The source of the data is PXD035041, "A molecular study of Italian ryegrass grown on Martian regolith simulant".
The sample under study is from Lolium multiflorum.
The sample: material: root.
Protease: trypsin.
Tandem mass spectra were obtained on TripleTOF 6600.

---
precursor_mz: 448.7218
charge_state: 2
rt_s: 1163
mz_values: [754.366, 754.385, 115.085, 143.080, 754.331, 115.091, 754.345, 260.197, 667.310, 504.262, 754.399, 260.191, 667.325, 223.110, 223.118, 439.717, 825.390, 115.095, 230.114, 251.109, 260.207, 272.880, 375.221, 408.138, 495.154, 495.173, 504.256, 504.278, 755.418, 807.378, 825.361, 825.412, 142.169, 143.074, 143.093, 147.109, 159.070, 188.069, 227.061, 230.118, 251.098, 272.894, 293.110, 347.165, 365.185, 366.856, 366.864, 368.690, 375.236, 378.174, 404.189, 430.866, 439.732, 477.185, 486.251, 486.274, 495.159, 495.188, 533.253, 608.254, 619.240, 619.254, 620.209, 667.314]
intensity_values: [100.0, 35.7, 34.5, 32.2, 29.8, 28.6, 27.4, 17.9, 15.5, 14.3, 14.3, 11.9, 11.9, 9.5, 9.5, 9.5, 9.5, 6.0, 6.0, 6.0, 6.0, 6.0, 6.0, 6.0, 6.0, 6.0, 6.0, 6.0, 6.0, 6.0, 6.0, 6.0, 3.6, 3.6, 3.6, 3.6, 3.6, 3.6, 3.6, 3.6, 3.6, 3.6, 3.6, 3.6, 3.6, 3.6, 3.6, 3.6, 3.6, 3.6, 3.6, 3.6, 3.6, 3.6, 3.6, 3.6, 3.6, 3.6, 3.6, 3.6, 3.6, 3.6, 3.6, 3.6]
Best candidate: AASYEDIK, 99%
Elemental formula: C39H61N9O15
Calculated monoisotopic mass: 895.4287 Da
Explained intensity: 47%
Cleavages seen: 7 of 7
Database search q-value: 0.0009
Stretches of unproven order: none
Identified fragments: 147.109: y1, 260.197: y2, 375.221: y3, 504.262: y4, 667.325: y5, 754.366: y6, 825.390: y7, 143.080: b2, 230.114: b3, 486.251: y4-H2O, 807.378: y7-H2O, 404.189: y7-H2O++, 619.240: b6-H2O, 115.085: a2, 439.717: parent-H2O++, 223.110: SY-CO internal, 251.098: SY internal, 293.110: YE internal, 408.138: YED internal, 495.173: SYED internal